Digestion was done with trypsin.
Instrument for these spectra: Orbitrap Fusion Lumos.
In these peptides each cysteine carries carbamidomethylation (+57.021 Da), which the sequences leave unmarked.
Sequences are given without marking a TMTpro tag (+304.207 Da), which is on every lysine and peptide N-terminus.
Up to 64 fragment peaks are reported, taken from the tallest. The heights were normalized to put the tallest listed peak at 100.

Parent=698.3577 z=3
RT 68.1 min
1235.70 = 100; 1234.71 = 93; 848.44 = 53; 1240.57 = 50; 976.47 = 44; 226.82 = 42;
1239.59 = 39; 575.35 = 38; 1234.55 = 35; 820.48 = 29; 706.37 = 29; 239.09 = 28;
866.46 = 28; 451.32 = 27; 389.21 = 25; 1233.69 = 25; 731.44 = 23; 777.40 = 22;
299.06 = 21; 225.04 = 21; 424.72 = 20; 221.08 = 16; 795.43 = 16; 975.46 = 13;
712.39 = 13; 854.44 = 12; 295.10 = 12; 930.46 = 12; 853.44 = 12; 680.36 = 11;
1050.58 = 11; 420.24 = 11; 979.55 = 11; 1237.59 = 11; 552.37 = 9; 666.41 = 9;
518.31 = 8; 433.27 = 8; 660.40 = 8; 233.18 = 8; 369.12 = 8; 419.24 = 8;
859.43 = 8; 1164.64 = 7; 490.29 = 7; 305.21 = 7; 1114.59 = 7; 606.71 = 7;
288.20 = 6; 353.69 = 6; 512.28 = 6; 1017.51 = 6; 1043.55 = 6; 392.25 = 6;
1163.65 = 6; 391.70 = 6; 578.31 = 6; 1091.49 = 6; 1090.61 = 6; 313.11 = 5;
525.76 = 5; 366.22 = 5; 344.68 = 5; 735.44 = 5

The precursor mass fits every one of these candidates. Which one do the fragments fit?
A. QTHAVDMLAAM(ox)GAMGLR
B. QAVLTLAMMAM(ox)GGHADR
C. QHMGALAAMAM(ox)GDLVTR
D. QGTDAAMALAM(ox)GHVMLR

Answer: D
The matched b and y ions number 2 for A, 1 for B, 1 for C and 13 for D.

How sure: 0.99
Explained peaks:
- y(2)+, 288.20
- y(3)+, 419.24
- y(4)+, 518.31
- y(6)+, 712.39
- y(7)+, 859.43
- y(8)+, 930.46
- y(9)+, 1043.55
- y(10)+, 1114.59
- b(1)+, 433.27
- b(2)+, 490.29
- b(4)+, 706.37
- b(5)+, 777.40
- b(6)+, 848.44
- y(7)-CH4SO+, 795.43
- y(8)-CH4SO+, 866.46
- y(9)-CH4SO+, 979.55
- y(10)-CH4SO+, 1050.58
- tag ion, 305.21